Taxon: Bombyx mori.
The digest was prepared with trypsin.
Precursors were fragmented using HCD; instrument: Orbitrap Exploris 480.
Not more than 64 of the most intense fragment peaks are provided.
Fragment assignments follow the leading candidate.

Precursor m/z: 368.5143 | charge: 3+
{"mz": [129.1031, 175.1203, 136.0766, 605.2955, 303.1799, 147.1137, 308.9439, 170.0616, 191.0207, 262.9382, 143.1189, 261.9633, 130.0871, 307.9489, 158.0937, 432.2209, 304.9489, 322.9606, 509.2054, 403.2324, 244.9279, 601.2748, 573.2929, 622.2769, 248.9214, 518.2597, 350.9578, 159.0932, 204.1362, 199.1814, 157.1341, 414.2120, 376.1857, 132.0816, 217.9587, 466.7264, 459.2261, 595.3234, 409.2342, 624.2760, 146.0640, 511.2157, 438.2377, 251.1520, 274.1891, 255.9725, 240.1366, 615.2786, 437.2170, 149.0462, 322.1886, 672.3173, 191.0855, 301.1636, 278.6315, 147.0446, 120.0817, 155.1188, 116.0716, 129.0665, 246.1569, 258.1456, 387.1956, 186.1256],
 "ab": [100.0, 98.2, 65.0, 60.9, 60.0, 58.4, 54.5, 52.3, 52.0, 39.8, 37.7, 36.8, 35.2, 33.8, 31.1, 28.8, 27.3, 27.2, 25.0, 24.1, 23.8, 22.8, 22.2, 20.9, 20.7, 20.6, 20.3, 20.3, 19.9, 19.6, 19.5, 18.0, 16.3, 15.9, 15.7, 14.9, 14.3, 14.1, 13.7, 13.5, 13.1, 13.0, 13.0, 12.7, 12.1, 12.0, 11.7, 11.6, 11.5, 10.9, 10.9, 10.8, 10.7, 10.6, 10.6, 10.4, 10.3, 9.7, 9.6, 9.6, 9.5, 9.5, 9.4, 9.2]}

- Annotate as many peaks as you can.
  175.1203 y1 +R, 246.1569 y2 +A, 303.1799 y3 +G, 432.2209 y4 +E, 459.2261 y8++, 601.2748 b4, 672.3173 b5 +A, 158.0937 y1-NH3, 414.2120 y4-H2O, 615.2786 y6-NH3, 159.0932 W immonium

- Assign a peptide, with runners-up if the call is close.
  * WREEAEGAR (near certain, 99%)

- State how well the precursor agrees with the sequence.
  By calculation the m/z is 368.5125, which means an error of +5.0 ppm.